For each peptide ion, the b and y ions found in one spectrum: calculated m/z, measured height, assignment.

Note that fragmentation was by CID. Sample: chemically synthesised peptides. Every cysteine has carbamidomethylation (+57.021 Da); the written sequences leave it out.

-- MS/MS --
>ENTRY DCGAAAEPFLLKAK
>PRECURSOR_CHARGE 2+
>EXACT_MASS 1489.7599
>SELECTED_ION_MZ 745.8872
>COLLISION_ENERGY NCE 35
218.150;0.04 y2
276.065;0.06 b2
333.086;0.13 b3
346.245;0.09 y3
404.123;0.16 b4
459.329;0.30 y4
475.161;0.22 b5
508.811;0.03 y9^2
544.329;0.04 y10^2
546.198;0.18 b6
572.413;0.12 y5
579.848;0.06 y11^2
608.358;0.28 y12^2
637.316;0.03 b12^2
672.834;0.07 b13^2
675.240;0.28 b7
688.374;0.54 y13^2
719.481;0.07 y6
772.293;0.09 b8
816.534;1.00 y7
919.361;0.18 b9
945.577;0.51 y8
1016.614;0.79 y9
1032.446;0.51 b10
1087.651;0.54 y10
1145.530;0.10 b11
1158.688;0.07 y11
1215.710;0.15 y12
1273.625;0.03 b12
1344.662;0.15 b13

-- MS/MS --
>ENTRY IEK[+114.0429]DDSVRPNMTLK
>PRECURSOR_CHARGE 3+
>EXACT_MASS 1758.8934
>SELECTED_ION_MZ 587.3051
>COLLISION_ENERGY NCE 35
243.134;0.07 b2
260.197;0.01 y2
300.653;0.02 b4^2
358.167;0.02 b5^2
430.245;0.01 y7^2
479.779;0.01 y8^2
485.272;0.06 b3
523.295;0.24 y9^2
529.267;0.05 b8^2
577.794;0.12 b9^2
580.808;0.09 y10^2
600.299;0.03 b4
634.815;0.01 b10^2
638.322;0.15 y11^2
700.335;0.02 b11^2
703.381;0.04 y6
715.326;0.04 b5
750.859;0.09 b12^2
759.391;1.00 y12^2
807.401;0.06 b13^2
823.912;0.47 y13^2
1045.582;0.01 y9

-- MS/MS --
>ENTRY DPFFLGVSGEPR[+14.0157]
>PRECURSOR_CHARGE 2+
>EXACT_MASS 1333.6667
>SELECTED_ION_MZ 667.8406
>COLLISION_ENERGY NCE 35
189.135;0.01 y1
213.087;0.01 b2
286.187;0.35 y2
360.155;0.18 b3
414.732;0.02 y8^2
415.230;0.11 y3
472.251;0.41 y4
488.267;0.04 y9^2
507.224;0.34 b4
559.283;0.72 y5
561.801;0.09 y10^2
610.327;0.11 y11^2
620.308;0.79 b5
658.352;0.68 y6
677.329;0.12 b6
715.373;1.00 y7
776.398;0.56 b7
828.457;0.58 y8
863.430;0.36 b8
920.451;0.06 b9
975.526;0.26 y9
1049.494;0.36 b10
1122.594;0.02 y10
1146.547;0.02 b11

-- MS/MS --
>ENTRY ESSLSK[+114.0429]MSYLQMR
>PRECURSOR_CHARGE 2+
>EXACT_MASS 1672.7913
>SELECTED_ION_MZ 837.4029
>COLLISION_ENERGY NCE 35
304.114;0.02 b3
306.159;0.15 y2
373.688;0.07 b6^2
399.202;0.08 y6^2
417.198;0.04 b4
434.218;0.35 y3
504.230;0.02 b5
547.302;0.52 y4
564.255;0.02 b9^2
585.792;0.10 y8^2
620.798;0.04 b10^2
629.308;0.30 y9^2
685.850;0.15 y10^2
710.365;0.49 y5
729.366;0.32 y11^2
746.368;0.14 b6
750.347;0.02 b12^2
772.882;0.06 y12^2
797.397;0.98 y6
877.408;0.13 b7
928.438;1.00 y7
964.440;0.09 b8
1127.504;0.11 b9
1170.576;0.27 y8
1240.588;0.15 b10
1257.608;0.35 y9
1368.646;0.08 b11
1370.692;0.02 y10
1499.687;0.06 b12

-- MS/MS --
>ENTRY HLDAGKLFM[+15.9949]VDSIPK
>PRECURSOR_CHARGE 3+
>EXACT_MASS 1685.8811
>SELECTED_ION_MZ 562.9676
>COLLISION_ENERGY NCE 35
222.644;0.16 y4^2
244.166;0.82 y2
251.150;0.59 b2
311.669;0.02 b6^2
357.250;0.05 y3
366.177;0.12 b3
368.211;0.06 b7^2
403.210;0.01 y7^2
437.214;0.04 b4
441.745;0.07 b8^2
444.282;0.49 y4
476.744;0.09 y8^2
494.236;0.11 b5
515.263;0.06 b9^2
533.286;0.06 y9^2
597.334;0.05 y10^2
622.331;0.73 b6
625.844;0.07 y11^2
658.377;0.19 y6
661.363;0.35 y12^2
665.827;0.31 b12^2
718.876;1.00 y13^2
722.369;0.56 b13^2
735.415;0.05 b7
770.895;0.04 b14^2
775.418;0.85 y14^2
805.412;0.16 y7
882.483;0.04 b8
952.481;0.14 y8
1029.519;0.01 b9
1065.565;0.07 y9
1193.660;0.11 y10

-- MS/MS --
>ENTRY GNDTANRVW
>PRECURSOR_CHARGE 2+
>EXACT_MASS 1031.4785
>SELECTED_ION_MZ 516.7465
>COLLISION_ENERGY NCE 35
172.072;0.02 b2
205.097;0.45 y1
287.099;0.05 b3
287.658;0.01 y4^2
304.166;0.11 y2
388.146;0.10 b4
414.702;0.14 b8^2
431.214;0.04 y7^2
459.183;0.08 b5
460.267;0.10 y3
488.236;0.05 y8^2
573.226;0.02 b6
574.310;0.19 y4
645.347;0.20 y5
729.327;0.13 b7
746.394;0.13 y6
828.396;1.00 b8
861.421;0.07 y7

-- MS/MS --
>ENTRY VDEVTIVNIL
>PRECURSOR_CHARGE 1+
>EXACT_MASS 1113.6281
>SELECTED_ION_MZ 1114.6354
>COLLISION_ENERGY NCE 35
571.381;0.01 y5
657.345;0.11 b6
672.429;0.02 y6
756.414;0.07 b7
771.497;0.02 y7
870.457;0.11 b8
983.541;1.00 b9